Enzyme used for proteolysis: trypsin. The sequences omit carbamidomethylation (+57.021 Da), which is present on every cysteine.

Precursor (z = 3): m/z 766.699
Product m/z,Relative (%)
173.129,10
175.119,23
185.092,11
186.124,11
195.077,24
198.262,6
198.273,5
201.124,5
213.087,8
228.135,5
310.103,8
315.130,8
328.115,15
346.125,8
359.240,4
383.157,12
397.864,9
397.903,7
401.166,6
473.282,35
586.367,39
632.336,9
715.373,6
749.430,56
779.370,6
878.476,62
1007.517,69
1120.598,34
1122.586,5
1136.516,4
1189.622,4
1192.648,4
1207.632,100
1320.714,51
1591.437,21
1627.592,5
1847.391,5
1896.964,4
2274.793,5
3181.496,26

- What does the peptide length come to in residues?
  The peptide is 20 residues long.

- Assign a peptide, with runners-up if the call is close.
  ETDMNSDGKISLEEYLNALR 0.99

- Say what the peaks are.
  IS-CO internal: 173.129
y_1: 175.119
GK internal: 186.124
IS internal: 201.124
b_2-H2O: 213.087
LN internal: 228.135
b_3-H2O: 328.115
b_3: 346.125
y_3: 359.240
y_4: 473.282
y_5: 586.367
y_6: 749.430
y_7: 878.476
y_8: 1007.517
y_9: 1120.598
y_10-H2O: 1189.622
y_10: 1207.632
y_11: 1320.714

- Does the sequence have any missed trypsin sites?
  The chain stayed uncut after K9, which makes 1.

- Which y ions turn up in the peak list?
  y1, y3, y4, y5, y6, y7, y8, y9, y10 and y11.